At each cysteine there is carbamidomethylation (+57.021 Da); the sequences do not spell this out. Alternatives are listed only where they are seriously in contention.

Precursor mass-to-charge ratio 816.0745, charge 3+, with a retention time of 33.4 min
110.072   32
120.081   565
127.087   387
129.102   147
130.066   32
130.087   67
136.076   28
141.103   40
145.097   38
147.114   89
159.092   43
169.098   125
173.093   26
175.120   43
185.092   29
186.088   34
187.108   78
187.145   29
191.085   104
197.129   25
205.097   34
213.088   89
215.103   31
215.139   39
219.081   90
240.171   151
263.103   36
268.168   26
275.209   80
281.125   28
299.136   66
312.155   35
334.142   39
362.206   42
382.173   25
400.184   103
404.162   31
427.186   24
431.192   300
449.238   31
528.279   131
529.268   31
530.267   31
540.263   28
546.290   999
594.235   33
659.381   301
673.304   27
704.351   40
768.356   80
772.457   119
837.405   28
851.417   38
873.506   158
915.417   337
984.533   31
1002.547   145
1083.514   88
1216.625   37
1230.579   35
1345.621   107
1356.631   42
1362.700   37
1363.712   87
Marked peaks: 147.114 (y1), 362.206 (y3), 449.238 (y4), 546.290 (y5), 659.381 (y6), 772.457 (y7), 873.506 (y8), 1002.547 (y9), 1216.625 (y11), 1363.712 (y12), 219.081 (b2), 404.162 (b4), 768.356 (b7), 915.417 (b8), 1083.514 (b10), 1230.579 (b11), 1345.621 (b12), 673.304 (b12^2), 129.102 (y1-H2O), 130.087 (y1-NH3), 173.093 (y3-NH3^2), 528.279 (y5-H2O), 529.268 (y5-NH3), 984.533 (y9-H2O), 704.351 (b7-CH4SO), 851.417 (b8-CH4SO), 191.085 (a2), 141.103 (internal-PA-CO), 169.098 (internal-PA), 185.092 (internal-PS), 186.088 (internal-GQ), 187.108 (internal-DV-CO), 187.145 (internal-TL-CO), 197.129 (internal-TL-H2O), 215.103 (internal-DV), 215.139 (internal-TL), 263.103 (internal-FD), 281.125 (internal-PSN-H2O), 299.136 (internal-PSN), 334.142 (internal-AFD), 400.184 (internal-PSNT), 431.192 (internal-PAFD), 530.267 (internal-PAFDV), 110.072 (H immonium), 120.081 (F immonium)
Proposed peptides:
#1 M(+15.99)AGQVHQFPAFDVETLLPSNTK (confident)
Modified residues: oxidation on M1
Formula: C109H168N28O34S
Monoisotopic mass: 2445.1998 Da
Error: +0.7 ppm
Intensity explained: 81%
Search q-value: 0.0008
Observed mass: 2445.202 Da

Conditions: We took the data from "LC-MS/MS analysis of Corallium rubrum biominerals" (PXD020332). The sample comes from Corallium rubrum. Recorded for this sample: material: sclerites; extract: insoluble organic matrix (acetic acid insoluble); setting: aquarium-cultured colonies, 18 °C seawater. Peptides were produced with trypsin as the protease. Measurements were performed with Q Exactive HF as the instrument.